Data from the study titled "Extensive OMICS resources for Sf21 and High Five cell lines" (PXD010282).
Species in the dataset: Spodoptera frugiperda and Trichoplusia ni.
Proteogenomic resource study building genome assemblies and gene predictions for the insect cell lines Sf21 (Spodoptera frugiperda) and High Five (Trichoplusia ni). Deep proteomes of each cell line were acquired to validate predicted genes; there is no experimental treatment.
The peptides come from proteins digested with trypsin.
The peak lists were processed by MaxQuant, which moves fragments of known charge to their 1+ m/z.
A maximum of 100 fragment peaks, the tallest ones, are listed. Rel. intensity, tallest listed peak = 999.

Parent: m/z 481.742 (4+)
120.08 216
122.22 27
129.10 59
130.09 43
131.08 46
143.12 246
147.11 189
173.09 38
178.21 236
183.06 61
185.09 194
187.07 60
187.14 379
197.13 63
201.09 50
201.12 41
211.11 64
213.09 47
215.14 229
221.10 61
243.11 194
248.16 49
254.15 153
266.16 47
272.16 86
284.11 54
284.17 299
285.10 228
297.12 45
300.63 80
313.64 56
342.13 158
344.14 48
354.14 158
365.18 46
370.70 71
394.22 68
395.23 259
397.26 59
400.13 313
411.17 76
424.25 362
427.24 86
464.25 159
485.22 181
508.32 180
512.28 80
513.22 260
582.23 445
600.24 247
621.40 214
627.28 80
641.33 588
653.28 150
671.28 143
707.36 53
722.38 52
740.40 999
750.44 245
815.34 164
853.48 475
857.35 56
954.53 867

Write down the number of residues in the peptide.
Number of residues: 17.

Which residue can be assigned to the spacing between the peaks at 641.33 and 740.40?
Observed difference: 99.07. Matching residue: valine (V). Residue mass: 99.07.

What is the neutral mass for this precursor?
With 1.00728 as the proton mass, (m/z − 1.00728) × 4 = 1922.939 Da.

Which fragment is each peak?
{"y1": 147.11, "y2": 284.17, "y3": 397.26, "y4": 512.28, "y5": 641.33, "y6": 740.40, "y6^2": 370.70, "y7": 853.48, "y7^2": 427.24, "y8": 954.53, "b2": 285.10, "b3": 400.13, "b4": 513.22, "b5": 600.24, "b5^2": 300.63, "b6": 671.28, "b8": 857.35, "y1-H2O": 129.10, "y1-NH3": 130.09, "y2-H2O": 266.16, "y6-H2O": 722.38, "b2-CH4SO": 221.10, "b5-H2O": 582.23, "b6-H2O": 653.28, "a4": 485.22, "internal-AE-CO": 173.09, "internal-EG": 187.07, "internal-IT-CO": 187.14, "internal-IT-H2O": 197.13, "internal-AE": 201.09, "internal-IS": 201.12, "internal-IT": 215.14, "internal-ISA-H2O": 254.15, "internal-ISA": 272.16, "internal-VED": 344.14}

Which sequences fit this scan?
M[Oxidation]HDISAEGITLVEDIHK
P(correct): 0.99

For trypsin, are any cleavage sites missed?
Missed sites: 0.

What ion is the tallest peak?
The ion observed at m/z 740.40 is y6. It represents the last 6 residues (VEDIHK), charge 1+.